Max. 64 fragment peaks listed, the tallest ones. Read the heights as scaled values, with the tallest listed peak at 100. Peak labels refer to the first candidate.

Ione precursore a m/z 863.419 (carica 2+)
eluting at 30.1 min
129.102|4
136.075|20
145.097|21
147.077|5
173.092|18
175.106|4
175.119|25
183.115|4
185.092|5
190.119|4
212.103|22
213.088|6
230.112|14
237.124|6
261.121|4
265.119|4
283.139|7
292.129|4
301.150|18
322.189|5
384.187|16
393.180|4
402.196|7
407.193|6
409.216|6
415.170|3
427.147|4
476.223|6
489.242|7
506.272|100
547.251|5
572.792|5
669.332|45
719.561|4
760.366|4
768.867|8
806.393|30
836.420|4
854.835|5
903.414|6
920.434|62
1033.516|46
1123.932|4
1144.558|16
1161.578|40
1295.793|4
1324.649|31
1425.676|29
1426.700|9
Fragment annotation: imm. Y 136.075, a2 145.097, b2 173.092, y1 175.119, internal PS 185.092, internal QT-H2O 212.103, internal QT 230.112, internal TY-CO 237.124, internal YP 261.121, internal TY 265.119, b3-H2O 283.139, internal YQ 292.129, b3 301.150, y2 322.189, b4-H2O 384.187, b4 402.196, y3 409.216, internal NHY 415.170, y4-NH3 489.242, y4 506.272, b5-H2O 547.251, y9-NH3++ 572.792, y5 669.332, y12-NH3++ 768.867, b7 806.393, b8-NH3 903.414, b8 920.434, y8 1033.516, y9-NH3 1144.558, y9 1161.578, y10 1324.649, y11 1425.676
ID: TAQTYQINHYPSFR
Confidence: 0.99
Modified residues: none
Molecular formula: C78H112N22O23
Theoretical neutral mass: 1724.8271 Da
Explained intensity: 89%
Bond coverage: 12 of 13
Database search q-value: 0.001
Protein match: protein disulfide-isomerase (PF3D7_1134100, Q8II23)
Taxon: Plasmodium falciparum

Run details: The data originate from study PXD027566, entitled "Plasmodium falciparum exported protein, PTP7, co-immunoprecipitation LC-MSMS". Origin (species): Plasmodium falciparum 3D7. Recorded for this sample: material: infected red blood cells, mid-trophozoite stage; genotype: PTP7-GFP endogenous tag; treatment: GFP-Trap pull-down of PTP7-GFP; time: mid-trophozoite stage; medium: RPMI 1640 with human serum and AlbuMAX II, human red blood cells; extract: co-immunoprecipitation eluate (GFP-Trap). Peptides were generated by digestion with trypsin. Run on Q Exactive HF.